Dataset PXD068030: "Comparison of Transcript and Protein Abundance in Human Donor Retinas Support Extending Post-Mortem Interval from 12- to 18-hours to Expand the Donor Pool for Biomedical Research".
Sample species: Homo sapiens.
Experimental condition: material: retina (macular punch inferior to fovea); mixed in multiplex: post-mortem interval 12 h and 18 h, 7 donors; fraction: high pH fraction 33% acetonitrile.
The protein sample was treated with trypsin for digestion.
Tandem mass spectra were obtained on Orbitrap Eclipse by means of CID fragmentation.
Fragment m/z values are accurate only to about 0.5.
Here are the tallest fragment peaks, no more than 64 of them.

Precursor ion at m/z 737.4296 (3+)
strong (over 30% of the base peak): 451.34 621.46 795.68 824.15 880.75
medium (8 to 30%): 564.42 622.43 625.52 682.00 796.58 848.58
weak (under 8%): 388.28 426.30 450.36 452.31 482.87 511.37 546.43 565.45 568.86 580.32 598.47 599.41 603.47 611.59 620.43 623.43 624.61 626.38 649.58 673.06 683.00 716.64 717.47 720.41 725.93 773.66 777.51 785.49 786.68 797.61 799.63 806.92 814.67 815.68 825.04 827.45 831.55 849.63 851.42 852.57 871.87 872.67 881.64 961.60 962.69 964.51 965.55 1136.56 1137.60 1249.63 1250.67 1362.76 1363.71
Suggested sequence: [TMTpro]-SAEQMIGDIINLGLK[TMTpro], probability 0.99
PTMs: a TMTpro tag on the N-terminus and a TMTpro tag on K15
Formula: C85[13C]14H170N20[15N]4O29S
Source protein: Synemin (SYNM, O15061)
Position in protein: 721-735
Identified fragments: y1 (451.34); y2 (564.42); y3 (621.46); y5 (848.58); y6 (961.60); b4 (720.41); b5 (851.42); b6 (964.51); b8 (1136.56); b8^2 (568.86); b9 (1249.63); b9^2 (625.52); b10 (1362.76); b10^2 (682.00); b12^2 (795.68); b13^2 (824.15); b14^2 (880.75); y3-H2O (603.47); y1 isotope (452.31); y2 isotope (565.45); y3 isotope (622.43); y5 isotope (849.63); y6 isotope (962.69); b6 isotope (965.55); b8 isotope (1137.60); b9 isotope (1250.67); b10 isotope (1363.71)